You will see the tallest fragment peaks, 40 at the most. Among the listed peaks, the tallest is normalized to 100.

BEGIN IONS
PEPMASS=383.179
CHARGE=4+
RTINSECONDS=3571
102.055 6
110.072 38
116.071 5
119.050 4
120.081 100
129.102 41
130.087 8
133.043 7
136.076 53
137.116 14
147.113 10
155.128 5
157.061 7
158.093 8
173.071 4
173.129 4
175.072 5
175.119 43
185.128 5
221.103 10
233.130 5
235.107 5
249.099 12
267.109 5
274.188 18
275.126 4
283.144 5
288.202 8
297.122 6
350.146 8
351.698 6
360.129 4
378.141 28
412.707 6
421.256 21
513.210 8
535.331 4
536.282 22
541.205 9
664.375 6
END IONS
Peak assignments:
175.119 → y1+
274.188 → y2+
421.256 → y3+
536.282 → y4+
664.375 → y5+
412.707 → y6++
158.093 → y1-NH3+
378.141 → b3-H2O+
541.205 → b4-H2O+
102.055 → a1+
249.099 → internal EH-H2O
267.109 → internal EH
110.072 → H immonium
120.081 → F immonium
133.043 → C(cam) immonium
136.076 → Y immonium
Match: EEHYFC[+57.0215]KDFVR - 0.99
Theoretical neutral mass: 1528.6769 Da | Intensity explained: 67% | Backbone bonds with an ion: 6 of 10 | Protein: ADP-ribose glycohydrolase MACROD1 (MACROD1, Q9BQ69) | Precursor neutral mass: 1528.687 Da | Order not fixed by the main ion series: E1-F5

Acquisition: Sample species: Homo sapiens. Sample conditions: material: breast tumour tissue (FFPE) spiked with super-SILAC mix. Protein digestion was performed with trypsin. These are HCD spectra.